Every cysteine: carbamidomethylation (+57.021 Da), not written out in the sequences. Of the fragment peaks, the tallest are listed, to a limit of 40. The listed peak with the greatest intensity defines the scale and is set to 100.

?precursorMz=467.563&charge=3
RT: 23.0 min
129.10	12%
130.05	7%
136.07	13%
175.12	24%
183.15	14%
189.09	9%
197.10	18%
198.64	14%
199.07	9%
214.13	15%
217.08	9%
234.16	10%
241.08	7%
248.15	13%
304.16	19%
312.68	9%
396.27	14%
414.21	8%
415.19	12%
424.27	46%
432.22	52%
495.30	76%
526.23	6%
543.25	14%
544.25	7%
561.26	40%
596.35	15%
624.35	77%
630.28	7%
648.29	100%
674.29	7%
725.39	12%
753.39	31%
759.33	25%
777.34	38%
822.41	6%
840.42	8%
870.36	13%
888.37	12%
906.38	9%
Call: GRPLAEESEQER 0.99
Calculated mass: 1399.6692 Da
Cleavages seen: 9 of 11
Protein match: Solute carrier family 35 member F6 (SLC35F6, Q8N357)
Protein positions: 347-358
Organism: Homo sapiens
Residues whose order the peaks leave open: G1-R2, P3-L4
Fragment matches:
- y_1, 175.12
- int ES-CO, 189.09
- b_2-NH3, 197.10
- int ES-H2O, 199.07
- b_2, 214.13
- int ES, 217.08
- b_5^2+, 248.15
- y_2, 304.16
- b_6^2+, 312.68
- a_4, 396.27
- y_3-H2O, 414.21
- y_3-NH3, 415.19
- b_4, 424.27
- y_3, 432.22
- b_5, 495.30
- y_4-H2O, 543.25
- y_4, 561.26
- a_6, 596.35
- b_6, 624.35
- y_5-H2O, 630.28
- y_5, 648.29
- a_7, 725.39
- b_7, 753.39
- y_6-H2O, 759.33
- y_6, 777.34
- b_8-H2O, 822.41
- b_8, 840.42
- y_7-H2O, 888.37
- y_7, 906.38

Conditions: Derived from Homo sapiens. Experimental condition: material: retinal pigment epithelium, organelle-enriched fraction; clinical group: no AMD (Minnesota Grading System stage 1). Digest: trypsin. Which instrument? Orbitrap Fusion Lumos.